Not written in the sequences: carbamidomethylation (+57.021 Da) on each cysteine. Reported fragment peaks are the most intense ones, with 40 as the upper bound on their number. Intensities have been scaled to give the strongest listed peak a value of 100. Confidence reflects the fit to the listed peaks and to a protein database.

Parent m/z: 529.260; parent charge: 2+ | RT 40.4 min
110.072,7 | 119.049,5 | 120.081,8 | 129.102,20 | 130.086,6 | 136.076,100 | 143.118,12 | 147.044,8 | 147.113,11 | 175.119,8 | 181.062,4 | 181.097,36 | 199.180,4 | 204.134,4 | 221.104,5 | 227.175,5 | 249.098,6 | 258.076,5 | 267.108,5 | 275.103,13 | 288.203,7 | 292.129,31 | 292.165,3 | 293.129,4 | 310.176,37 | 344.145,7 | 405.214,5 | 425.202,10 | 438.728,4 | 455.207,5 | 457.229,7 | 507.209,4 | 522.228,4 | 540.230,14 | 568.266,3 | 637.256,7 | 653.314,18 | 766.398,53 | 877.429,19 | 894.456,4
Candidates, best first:
1. YQLLDDYK (confidence 90%)
Formula: C49H72N10O16
Monoisotopic mass: 1056.5128 Da
Matched intensity: 72%
Bond coverage: 7 of 7
Ion assignments: y1 = 147.113 | y2 = 310.176 | y3 = 425.202 | y4 = 540.230 | y5 = 653.314 | y6 = 766.398 | y7 = 894.456 | b2 = 292.129 | b3 = 405.214 | y1-H2O = 129.102 | y1-NH3 = 130.086 | y2-H2O = 292.165 | y7-NH3 = 877.429 | y7-H2O++ = 438.728 | b2-NH3 = 275.103 | int(LL-CO) = 199.180 | int(LL) = 227.175 | int(LDD) = 344.145 | int(LLDD) = 457.229 | int(LDDY) = 507.209 | immonium Y = 136.076

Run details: The biological source of the sample is Homo sapiens. Peptide fragmentation: HCD.